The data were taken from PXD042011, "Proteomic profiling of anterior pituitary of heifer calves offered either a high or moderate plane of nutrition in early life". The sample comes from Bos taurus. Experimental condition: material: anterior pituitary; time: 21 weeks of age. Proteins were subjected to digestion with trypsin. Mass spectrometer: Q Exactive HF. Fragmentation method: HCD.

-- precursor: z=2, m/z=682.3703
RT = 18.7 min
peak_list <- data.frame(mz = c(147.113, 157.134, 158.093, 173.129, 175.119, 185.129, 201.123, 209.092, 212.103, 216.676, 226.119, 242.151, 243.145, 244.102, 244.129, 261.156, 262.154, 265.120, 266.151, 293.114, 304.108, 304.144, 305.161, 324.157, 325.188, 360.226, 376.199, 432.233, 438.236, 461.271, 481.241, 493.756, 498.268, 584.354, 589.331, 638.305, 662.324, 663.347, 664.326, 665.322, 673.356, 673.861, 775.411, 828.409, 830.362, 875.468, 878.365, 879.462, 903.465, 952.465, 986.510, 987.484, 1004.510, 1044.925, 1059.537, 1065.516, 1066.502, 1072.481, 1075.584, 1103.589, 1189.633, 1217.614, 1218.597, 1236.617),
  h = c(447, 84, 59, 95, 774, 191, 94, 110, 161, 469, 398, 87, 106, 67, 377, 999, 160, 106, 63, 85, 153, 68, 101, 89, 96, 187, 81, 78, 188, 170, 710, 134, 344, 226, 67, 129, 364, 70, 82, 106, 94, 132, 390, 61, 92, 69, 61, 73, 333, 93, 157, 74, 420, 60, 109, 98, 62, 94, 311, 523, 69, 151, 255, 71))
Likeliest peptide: RFQTEIQTVNK
P(correct): 99%
Modified residues: none
Elemental formula: C59H98N18O19
Monoisotopic mass: 1362.7256 Da
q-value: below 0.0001
Protein: Aspartate--tRNA ligase, cytoplasmic (DARS1, Q3SYZ4)
Position in protein: 320-330
Neutral mass: 1362.726 Da
Residues whose order the peaks leave open: R1-Q3, T4-E5
Fragment assignments: 147.113 = y(1)+, 173.129 = int TV-CO, 201.123 = int TV, 242.151 = int IQ, 243.145 = y(2)-H2O+, 244.129 = y(2)-NH3+, 261.156 = y(2)+, 360.226 = y(3)+, 432.233 = b(3)+, 461.271 = y(4)+, 493.756 = b(8)-H2O++, 589.331 = y(5)+, 662.324 = b(5)+, 673.356 = precursor-H2O++, 673.861 = precursor-NH3++, 775.411 = b(6)+, 875.468 = a(7)+, 903.465 = b(7)+, 986.510 = b(8)-H2O+, 987.484 = b(8)-NH3+, 1004.510 = b(8)+, 1075.584 = a(9)+, 1103.589 = b(9)+, 1189.633 = y(10)-H2O+, 1217.614 = b(10)+